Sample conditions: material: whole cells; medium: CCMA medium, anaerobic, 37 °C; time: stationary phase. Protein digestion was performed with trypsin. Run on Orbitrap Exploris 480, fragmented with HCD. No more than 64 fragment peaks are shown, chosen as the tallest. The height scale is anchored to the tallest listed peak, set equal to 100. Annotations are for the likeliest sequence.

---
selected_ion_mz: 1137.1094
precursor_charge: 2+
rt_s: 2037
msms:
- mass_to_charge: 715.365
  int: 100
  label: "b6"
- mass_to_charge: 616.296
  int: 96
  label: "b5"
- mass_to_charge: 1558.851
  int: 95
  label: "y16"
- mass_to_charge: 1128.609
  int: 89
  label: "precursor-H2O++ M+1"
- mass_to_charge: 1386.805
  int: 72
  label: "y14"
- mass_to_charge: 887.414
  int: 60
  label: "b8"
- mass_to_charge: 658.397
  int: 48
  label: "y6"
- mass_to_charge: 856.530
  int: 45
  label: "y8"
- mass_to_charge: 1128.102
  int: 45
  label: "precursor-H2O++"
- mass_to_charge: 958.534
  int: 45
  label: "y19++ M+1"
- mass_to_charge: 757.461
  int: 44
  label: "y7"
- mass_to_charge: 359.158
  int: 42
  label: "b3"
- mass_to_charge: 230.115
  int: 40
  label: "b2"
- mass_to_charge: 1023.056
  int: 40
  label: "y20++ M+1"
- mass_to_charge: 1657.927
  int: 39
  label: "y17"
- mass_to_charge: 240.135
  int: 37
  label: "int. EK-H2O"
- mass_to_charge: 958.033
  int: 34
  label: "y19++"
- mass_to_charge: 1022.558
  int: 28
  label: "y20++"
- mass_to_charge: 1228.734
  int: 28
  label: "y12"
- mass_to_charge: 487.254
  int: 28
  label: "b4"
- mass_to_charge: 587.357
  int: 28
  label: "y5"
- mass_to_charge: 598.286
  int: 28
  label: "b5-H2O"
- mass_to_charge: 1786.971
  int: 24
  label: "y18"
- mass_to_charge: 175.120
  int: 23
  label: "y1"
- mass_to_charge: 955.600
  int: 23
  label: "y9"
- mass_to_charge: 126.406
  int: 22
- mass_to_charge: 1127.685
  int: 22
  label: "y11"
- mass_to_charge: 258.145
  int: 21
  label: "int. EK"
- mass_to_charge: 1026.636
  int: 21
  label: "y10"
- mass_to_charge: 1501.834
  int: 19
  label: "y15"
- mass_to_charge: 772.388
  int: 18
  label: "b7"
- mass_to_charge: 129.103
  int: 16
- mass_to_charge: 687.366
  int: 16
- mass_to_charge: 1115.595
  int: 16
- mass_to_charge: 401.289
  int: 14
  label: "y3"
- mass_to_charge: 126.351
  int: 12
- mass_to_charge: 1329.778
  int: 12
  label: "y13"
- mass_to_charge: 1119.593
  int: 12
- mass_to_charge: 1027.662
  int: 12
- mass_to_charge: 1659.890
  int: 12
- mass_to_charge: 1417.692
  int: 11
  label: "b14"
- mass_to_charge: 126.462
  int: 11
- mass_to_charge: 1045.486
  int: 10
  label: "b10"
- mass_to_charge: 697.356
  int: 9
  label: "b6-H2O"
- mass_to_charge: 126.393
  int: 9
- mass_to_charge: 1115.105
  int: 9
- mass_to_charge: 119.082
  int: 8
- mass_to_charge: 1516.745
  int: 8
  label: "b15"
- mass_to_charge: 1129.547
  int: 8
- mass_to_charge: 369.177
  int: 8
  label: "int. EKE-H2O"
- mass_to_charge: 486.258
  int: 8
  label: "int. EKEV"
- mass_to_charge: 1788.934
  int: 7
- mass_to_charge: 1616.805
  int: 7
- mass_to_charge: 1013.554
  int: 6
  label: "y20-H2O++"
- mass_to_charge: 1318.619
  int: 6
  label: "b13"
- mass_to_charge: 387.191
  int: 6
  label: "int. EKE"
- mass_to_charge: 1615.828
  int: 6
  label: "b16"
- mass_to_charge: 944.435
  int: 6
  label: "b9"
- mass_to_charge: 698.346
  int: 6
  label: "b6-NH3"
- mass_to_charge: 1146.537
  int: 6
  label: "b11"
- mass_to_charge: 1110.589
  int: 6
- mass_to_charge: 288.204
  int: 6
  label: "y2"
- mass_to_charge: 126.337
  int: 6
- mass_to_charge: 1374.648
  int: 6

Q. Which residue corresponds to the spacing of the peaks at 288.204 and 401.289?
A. Taking the difference yields 113.085, in agreement with leucine or isoleucine (L/I), residue mass 113.084.

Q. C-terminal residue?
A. Arginine, symbol R.

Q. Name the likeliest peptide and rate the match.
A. TQEKEVGDGTTTAVVVAGELLR, probability 99%

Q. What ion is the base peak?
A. That peak, m/z 715.365, is b6: the first 6 residues (TQEKEV), charge 1+.

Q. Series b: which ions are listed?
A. b2, b3, b4, b5, b6, b7, b8, b9, b10, b11, b13, b14, b15 and b16.

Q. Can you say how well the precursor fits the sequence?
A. The m/z calculates to 1137.1028, so the error is +5.8 ppm.